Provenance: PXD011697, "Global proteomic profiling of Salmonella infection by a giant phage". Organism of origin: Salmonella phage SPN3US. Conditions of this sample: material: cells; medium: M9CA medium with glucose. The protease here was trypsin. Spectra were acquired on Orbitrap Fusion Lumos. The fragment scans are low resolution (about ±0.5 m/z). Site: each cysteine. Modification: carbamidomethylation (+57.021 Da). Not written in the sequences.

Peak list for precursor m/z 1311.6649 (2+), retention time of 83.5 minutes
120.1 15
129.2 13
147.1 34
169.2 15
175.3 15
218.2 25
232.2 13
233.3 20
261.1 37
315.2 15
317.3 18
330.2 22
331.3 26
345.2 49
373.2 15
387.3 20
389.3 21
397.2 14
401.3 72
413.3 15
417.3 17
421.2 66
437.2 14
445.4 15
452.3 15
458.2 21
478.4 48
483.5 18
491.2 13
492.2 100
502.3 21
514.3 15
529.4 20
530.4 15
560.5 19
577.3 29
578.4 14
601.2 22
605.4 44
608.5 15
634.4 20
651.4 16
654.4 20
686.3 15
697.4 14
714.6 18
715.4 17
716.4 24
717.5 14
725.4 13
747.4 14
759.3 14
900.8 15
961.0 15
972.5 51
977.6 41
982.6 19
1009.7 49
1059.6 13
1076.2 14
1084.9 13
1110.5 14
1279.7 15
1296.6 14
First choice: FLCAIPAAHNYAM[+15.9949]SSPGALGVFLAK
Est. probability: 99%
Modified residues: oxidation on M13
Chemical formula: C120H184N30O32S2
Intensity explained: 40%
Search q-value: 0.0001
Precursor neutral mass: 2621.315 Da
Order not shown by the fragments: F1-L2, A7-S14, P16-A18, G20-V21
What each peak is:
- y1, 147.1
- y2, 218.2
- a2, 233.3
- b2, 261.1
- y3, 331.3
- b3, 421.2
- y4, 478.4
- b4, 492.2
- a5 or y5, 577.3
- b5, 605.4
- y6, 634.4
- y7, 747.4
- y19²⁺, 961.0
- y10, 972.5
- y20²⁺, 1009.7
- y11, 1059.6